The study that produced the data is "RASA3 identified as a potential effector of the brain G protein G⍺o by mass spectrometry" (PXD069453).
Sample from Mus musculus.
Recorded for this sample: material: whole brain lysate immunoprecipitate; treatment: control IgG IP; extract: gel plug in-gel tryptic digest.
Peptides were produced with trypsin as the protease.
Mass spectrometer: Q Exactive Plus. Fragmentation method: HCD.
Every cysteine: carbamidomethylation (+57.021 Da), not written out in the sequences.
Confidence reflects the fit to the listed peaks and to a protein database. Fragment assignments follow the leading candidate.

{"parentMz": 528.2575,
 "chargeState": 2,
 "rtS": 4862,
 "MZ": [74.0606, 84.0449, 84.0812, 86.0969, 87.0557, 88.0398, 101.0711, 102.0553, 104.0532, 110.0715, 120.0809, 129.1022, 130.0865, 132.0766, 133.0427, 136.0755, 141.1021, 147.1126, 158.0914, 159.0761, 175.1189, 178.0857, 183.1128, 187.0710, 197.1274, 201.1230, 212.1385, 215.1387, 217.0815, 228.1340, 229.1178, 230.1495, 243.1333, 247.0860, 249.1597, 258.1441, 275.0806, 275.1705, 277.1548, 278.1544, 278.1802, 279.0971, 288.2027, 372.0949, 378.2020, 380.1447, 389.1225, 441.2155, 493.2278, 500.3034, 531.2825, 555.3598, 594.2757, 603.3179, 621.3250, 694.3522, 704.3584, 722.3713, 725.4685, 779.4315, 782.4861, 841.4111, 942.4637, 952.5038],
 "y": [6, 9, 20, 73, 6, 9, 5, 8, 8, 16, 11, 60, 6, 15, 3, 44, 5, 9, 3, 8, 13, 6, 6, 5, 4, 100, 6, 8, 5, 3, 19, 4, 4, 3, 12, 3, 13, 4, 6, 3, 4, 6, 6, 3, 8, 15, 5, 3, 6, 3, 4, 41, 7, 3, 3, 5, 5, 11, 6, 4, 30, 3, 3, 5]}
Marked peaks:
m/z 147.1126: y1
m/z 278.1544: y2
m/z 441.2155: y3
m/z 187.0710: b2
m/z 129.1022: y1-H2O
m/z 130.0865: y1-NH3
m/z 88.0398: a1
m/z 159.0761: a2
m/z 84.0449: imm. E-H2O
m/z 84.0812: imm. K-NH3
m/z 86.0969: imm. L/I
m/z 102.0553: imm. E
m/z 104.0532: imm. M
m/z 136.0755: imm. Y
Peptide call: DAESLVYMK
Confidence: 90%
Modifications: none
Calculated mass: 1054.5005 Da
Precursor error: -0.0 ppm
Share of listed intensity explained: 36%
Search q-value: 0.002
Protein: Protein arginine methyltransferase NDUFAF7, mitochondrial (Ndufaf7, Q9CWG8)
Residues: 174-182
Species: Mus musculus
Observed mass: 1054.500 Da
Order not shown by the fragments: D1-A2, E3-V6